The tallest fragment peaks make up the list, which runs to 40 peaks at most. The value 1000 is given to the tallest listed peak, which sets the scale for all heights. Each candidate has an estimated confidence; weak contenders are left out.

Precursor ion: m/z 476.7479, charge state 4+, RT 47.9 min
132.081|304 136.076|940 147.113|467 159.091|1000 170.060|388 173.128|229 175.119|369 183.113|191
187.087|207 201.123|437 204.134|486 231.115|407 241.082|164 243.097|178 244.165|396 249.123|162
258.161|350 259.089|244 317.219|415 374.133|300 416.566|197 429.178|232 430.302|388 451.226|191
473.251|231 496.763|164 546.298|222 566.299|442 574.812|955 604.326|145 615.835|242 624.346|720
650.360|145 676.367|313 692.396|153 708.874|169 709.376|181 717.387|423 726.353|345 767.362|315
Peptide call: [Acetyl]-AEEVWVGSWRPHRPR
Est. probability: 90%
Could also be: none
Modified residues: acetylation on the N-terminus; Precursor mass error: +1.2 ppm; Share of listed intensity explained: 37%; Backbone bonds with an ion: 6 of 14; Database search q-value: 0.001; Protein match: Ciliary microtubule associated protein 1A (CIMAP1A, A0AC11C097); Species: Ovis aries; Precursor neutral mass: 1902.962 Da
Peak annotations: y1 (175.119); y8^2+ (546.298); y9^2+ (574.812); y10^2+ (624.346); y10^3+ (416.566); y11^2+ (717.387); b2 (243.097); y9-17^2+ (566.299); y10-17^2+ (615.835); y11-17^2+ (708.874); immonium W (159.091); y11-17^2+ isotope (709.376)

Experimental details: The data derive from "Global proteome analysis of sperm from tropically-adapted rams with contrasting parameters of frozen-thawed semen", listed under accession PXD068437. The sample material stems from Ovis aries. Sample details: strain: hair sheep. Proteins were digested with trypsin. Mass spectrometer used: Q Exactive Plus.